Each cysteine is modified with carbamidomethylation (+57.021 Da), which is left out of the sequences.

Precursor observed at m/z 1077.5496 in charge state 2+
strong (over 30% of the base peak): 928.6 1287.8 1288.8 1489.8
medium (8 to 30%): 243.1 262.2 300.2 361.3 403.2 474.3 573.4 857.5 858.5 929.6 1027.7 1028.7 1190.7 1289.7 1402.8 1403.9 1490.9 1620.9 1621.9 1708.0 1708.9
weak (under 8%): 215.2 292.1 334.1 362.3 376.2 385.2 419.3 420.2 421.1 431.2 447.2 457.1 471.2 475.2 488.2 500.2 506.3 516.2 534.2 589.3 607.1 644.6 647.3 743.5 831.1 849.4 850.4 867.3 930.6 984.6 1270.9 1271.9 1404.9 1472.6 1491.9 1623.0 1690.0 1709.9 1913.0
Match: LEGFSMSDPYVANGIVIVSR - 99%
Share of listed intensity explained: 81%; Bonds covered: 16 of 19; Neutral mass: 2153.085 Da; Residues whose order the peaks leave open: L1-E2, G14-I15, S19-R20
Explained peaks: 215.2 (a2), 243.1 (b2), 262.2 (y2), 300.2 (b3), 361.3 (y3), 362.3 (y3 M+1), 419.3 (a4), 447.2 (b4), 474.3 (y4), 475.2 (y4 M+1), 506.3 (a5), 516.2 (b5-H2O), 534.2 (b5), 573.4 (y5), 644.6 (y12++), 647.3 (b6-H2O), 743.5 (y7), 849.4 (b8-H2O), 850.4 (b8-H2O M+1), 857.5 (y8), 867.3 (b8), 928.6 (y9), 929.6 (y9 M+1), 1027.7 (y10), 1190.7 (y11), 1270.9 (y12-NH3), 1271.9 (y12-NH3 M+1), 1287.8 (y12), 1288.8 (y12 M+1), 1402.8 (y13), 1403.9 (y13 M+1), 1489.8 (y14), 1490.9 (y14 M+1), 1620.9 (y15), 1621.9 (y15 M+1), 1690.0 (y16-H2O), 1708.0 (y16), 1708.9 (y16 M+1)

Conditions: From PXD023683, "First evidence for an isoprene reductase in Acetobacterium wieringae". The sample: organism: enrichment culture (Acetobacterium wieringae and Comamonas sp.); material: cells; medium: H2/bicarbonate minimal medium; treatment: isoprene; time: 10 days. The protease used was trypsin. Fragment spectra were generated by HCD and measured on Orbitrap Fusion Lumos. Fragment m/z values are accurate only to about 0.5.